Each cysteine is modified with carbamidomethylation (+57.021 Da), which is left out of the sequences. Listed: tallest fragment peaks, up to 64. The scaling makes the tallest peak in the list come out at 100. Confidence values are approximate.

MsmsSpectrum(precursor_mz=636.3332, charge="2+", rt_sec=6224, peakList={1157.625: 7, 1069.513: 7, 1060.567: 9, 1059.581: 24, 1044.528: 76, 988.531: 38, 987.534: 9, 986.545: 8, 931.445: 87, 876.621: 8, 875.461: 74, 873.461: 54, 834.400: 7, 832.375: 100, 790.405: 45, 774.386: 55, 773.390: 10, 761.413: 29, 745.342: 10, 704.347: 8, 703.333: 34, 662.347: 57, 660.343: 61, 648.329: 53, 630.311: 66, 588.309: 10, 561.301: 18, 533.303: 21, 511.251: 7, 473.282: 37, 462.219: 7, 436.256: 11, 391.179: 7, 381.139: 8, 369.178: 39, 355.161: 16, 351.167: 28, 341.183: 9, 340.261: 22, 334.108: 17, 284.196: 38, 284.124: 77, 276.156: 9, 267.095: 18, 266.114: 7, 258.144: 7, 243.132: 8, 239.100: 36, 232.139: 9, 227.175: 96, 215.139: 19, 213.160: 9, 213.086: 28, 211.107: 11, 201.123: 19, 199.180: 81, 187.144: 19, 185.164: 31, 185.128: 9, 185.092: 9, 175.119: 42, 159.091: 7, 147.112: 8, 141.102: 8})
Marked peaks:
| m/z | ion |
|---|---|
| 175.119 | y_1 |
| 185.092 | a_2 |
| 213.086 | b_2 |
| 258.144 | internal LSG |
| 266.114 | b_3-H2O |
| 284.124 | b_3 |
| 511.251 | b_5 |
| 561.301 | y_5 |
| 630.311 | y_6-H2O |
| 648.329 | y_6 |
| 761.413 | y_7 |
| 875.461 | y_8 |
| 988.531 | y_9 |
| 1059.581 | y_10 |
Ranking:
#1 DPALNLSGTLDR | 99%
Mods: none; Elemental formula: C53H90N16O20; Calculated mass: 1270.6517 Da; Mass error: +0.1 ppm; Bond coverage: 7 of 11; Organism: Bdellovibrio bacteriovorus; Precursor neutral mass: 1270.652 Da
Another precursor seems to contribute: LLLVEDDQGLR, 2+, precursor 635.85. Ions: b_2 227.175, b_3 340.261, y_4 473.282, y_5 588.309, y_6 703.333, y_7 832.375, y_8 931.445, y_9 1044.528

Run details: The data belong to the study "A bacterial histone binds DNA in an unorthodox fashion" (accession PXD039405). Peptides were generated by digestion with trypsin. Fragment ions were generated by HCD.